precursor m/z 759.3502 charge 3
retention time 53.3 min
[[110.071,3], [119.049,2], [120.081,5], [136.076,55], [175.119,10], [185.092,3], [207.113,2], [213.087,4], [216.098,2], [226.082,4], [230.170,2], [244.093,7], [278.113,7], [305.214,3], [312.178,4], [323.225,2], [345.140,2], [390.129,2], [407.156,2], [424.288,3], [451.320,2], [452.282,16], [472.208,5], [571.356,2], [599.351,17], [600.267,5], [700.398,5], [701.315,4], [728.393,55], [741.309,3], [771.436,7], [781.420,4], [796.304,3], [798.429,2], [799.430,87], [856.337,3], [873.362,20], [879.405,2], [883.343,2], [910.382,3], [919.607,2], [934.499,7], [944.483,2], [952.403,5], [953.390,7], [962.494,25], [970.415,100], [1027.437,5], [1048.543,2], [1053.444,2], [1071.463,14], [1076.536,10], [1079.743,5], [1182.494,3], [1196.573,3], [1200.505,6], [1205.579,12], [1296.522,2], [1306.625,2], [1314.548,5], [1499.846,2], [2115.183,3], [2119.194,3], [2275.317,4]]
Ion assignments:
- 175.119: y1
- 312.178: y2
- 472.208: y3
- 600.267: y4
- 701.315: y5
- 873.362: y7
- 970.415: y8
- 1071.463: y9
- 1200.505: y10
- 1314.548: y11
- 452.282: b1
- 599.351: b2
- 728.393: b3
- 799.430: b4
- 962.494: b5
- 1076.536: b6
- 1205.579: b7
- 1306.625: b8
- 741.309: y6-NH3
- 856.337: y7-NH3
- 952.403: y8-H2O
- 953.390: y8-NH3
- 1053.444: y9-H2O
- 1182.494: y10-H2O
- 781.420: b4-H2O
- 944.483: b5-H2O
- 424.288: a1
- 571.356: a2
- 700.398: a3
- 771.436: a4
- 934.499: a5
- 1048.543: a6
- 185.092: internal-PD-CO
- 213.087: internal-PD
- 216.098: internal-NE-CO
- 226.082: internal-NE-H2O
- 244.093: internal-NE
- 278.113: internal-YN
- 345.140: internal-NET
- 407.156: internal-YNE
- 110.071: immonium H
- 120.081: immonium F
- 136.076: immonium Y
- 305.214: whole tag
Interpretation: [TMTpro]-FFEAYNETPDGTQC[Carbamidomethyl]HR (almost certain)
Theoretical neutral mass: 2275.0289 Da | Share of listed intensity explained: 92% | Protein: NADH dehydrogenase [ubiquinone] 1 alpha subcomplex subunit 11 (Ndufa11, Q80W89) | Protein positions: 5-20 | Observed mass: 2275.029 Da | Order not fixed by the main ion series: D10-G11

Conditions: The sample material stems from Rattus norvegicus. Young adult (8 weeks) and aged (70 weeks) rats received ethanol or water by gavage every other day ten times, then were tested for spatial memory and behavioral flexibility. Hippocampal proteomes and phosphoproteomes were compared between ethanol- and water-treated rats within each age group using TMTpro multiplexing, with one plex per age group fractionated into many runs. Experimental condition: material: hippocampus; time: aged (70 weeks old at start); tmt mix: ethanol gavage and water gavage rats; fraction: 24. Digestion was done with trypsin. Acquired on Q Exactive HF.